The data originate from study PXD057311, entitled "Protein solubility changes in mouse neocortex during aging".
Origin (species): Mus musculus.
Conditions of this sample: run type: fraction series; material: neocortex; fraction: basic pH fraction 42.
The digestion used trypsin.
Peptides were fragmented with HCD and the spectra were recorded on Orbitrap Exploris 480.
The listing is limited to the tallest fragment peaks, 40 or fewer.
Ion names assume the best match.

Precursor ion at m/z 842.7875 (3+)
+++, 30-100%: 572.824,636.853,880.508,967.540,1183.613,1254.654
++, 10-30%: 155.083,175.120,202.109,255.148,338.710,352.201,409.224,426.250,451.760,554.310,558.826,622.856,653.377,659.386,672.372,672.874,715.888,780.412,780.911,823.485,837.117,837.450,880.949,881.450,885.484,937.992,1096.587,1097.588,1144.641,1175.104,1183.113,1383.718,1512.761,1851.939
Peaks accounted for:
y1+ +R: 175.120
y4+ +GPP: 426.250
y5+ +Q: 554.310
y6+ +V: 653.377
y8+ +GL: 823.485
y9+ +G: 880.508
y10+ +S: 967.540
y11+ +E: 1096.587
y12+ +S: 1183.613
y13+ +A: 1254.654
b3++ +(tmtpro)-TRN: 338.710
b5++ +PE: 451.760
b7+ +LE: 1144.641
b7++: 572.824
b8++ +Q: 636.853
b9++ +A: 672.372
b10++ +S: 715.888
b11++ +E: 780.412
b14++ +SGG: 880.949
y2-NH3+: 255.148
y3-NH3+: 352.201
y4-NH3+: 409.224
b3-NH3+: 659.386
b5-NH3+: 885.484
precursor-NH3+++: 837.117
internal GP: 155.083
b9++ M+1: 672.874
precursor-NH3+++ M+1: 837.450
y11+ M+1: 1097.588
Candidates:
  (tmtpro)-TRNPELEQASESGGLVQGPPR (confident, 99%)
PTMs: a TMTpro tag on the N-terminus; Chemical formula: C100[13C]7H177N31[15N]2O37; Precursor error: +9.8 ppm; Matched intensity: 78%; Bond coverage: 14 of 20; Protein match: SH3 domain-containing protein 19 (Sh3d19, Q91X43); Position in protein: 301-321; Order not shown by the fragments: T1-N3, P4-E5, L6-E7, G18-P20